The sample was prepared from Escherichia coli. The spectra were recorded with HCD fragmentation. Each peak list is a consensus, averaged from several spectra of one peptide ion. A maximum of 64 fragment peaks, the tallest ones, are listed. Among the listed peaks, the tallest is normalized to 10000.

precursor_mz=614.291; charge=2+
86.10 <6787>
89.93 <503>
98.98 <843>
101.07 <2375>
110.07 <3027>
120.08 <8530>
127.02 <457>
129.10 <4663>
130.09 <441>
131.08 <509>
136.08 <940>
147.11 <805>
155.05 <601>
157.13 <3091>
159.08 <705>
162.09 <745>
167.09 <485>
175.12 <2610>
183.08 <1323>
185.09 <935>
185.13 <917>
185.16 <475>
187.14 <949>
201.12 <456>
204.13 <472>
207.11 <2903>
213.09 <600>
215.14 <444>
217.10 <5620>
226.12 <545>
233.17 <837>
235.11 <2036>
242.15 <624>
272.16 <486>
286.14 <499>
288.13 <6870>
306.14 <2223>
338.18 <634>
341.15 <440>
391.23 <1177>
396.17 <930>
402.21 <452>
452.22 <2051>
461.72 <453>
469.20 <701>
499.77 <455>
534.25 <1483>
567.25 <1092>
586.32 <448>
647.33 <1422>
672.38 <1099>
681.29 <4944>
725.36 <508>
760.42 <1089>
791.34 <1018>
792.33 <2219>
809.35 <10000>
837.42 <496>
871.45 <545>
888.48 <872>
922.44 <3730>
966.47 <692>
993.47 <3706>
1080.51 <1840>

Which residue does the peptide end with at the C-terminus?
Residue: arginine (R).

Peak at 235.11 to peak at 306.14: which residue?
For a gap of 71.03, the match is alanine (A), with residue mass 71.04.

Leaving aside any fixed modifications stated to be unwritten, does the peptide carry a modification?
Modifications to report: none.

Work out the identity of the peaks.
175.12 [y1 +R]; 338.18 [y2 +Y]; 452.22 [y3 +N]; 567.25 [y4 +D]; 681.29 [y5 +N]; 809.35 [y6 +Q]; 922.44 [y7 +I]; 461.72 [y7 2+]; 993.47 [y8 +A]; 1080.51 [y9 +S]; 235.11 [b2 +FS]; 306.14 [b3 +A]; 791.34 [y6-H2O]; 792.33 [y6-NH3]; 396.17 [y6-H2O 2+]; 217.10 [b2-H2O]; 288.13 [b3-H2O]; 207.11 [a2]; 131.08 [internal SA-CO]; 157.13 [internal AI-CO]; 159.08 [internal SA]; 185.13 [internal AI]; 242.15 [internal IQ]; 272.16 [internal SAI]; 86.10 [imm(L/I)]; 101.07 [imm(Q)]; 120.08 [imm(F)]; 136.08 [imm(Y)]

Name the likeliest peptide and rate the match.
1) FSAIQNDNYR | near certain

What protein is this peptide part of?
Cold shock-like protein CspB (cspB, P36995), residues 34 to 43.

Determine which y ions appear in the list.
y1, y2, y3, y4, y5, y6, y7, y8 and y9.